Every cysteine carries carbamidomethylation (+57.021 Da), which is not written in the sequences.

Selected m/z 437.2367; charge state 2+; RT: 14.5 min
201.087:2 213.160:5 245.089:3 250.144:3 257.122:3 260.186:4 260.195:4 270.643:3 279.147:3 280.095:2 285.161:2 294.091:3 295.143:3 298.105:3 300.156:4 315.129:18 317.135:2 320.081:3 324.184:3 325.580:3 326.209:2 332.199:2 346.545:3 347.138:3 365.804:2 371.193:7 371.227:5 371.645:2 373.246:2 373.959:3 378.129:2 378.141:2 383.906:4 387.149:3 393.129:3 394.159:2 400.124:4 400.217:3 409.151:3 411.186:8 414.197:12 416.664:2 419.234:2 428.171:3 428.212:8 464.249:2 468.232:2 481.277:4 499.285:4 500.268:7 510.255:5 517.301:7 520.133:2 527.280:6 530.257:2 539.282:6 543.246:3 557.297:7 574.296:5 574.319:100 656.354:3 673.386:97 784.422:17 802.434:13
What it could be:
1. AEVGQELK (confidence 0.99)
Molecular formula: C37H64N10O14
Calculated monoisotopic mass: 872.4603 Da
Share of listed intensity explained: 69%
Organism: Caulobacter vibrioides
Fragment annotation: 201.087 (b2); 250.144 (y4-H2O++); 260.195 (y2); 279.147 (y5-NH3++); 300.156 (b3); 315.129 (int(GQE)); 371.193 (int(QEL)); 371.227 (y3-H2O); 414.197 (int(EVGQ)); 428.212 (int(GQEL)); 499.285 (y4-H2O); 500.268 (y4-NH3); 517.301 (y4); 557.297 (y5-NH3); 574.319 (y5); 656.354 (y6-NH3); 673.386 (y6); 784.422 (y7-H2O); 802.434 (y7)

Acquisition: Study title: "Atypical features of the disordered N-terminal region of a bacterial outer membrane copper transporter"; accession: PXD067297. Sample: Caulobacter vibrioides NA1000. Recorded for this sample: strain: NA1000; medium: PYE. enzyme=trypsin. Measured on timsTOF Pro.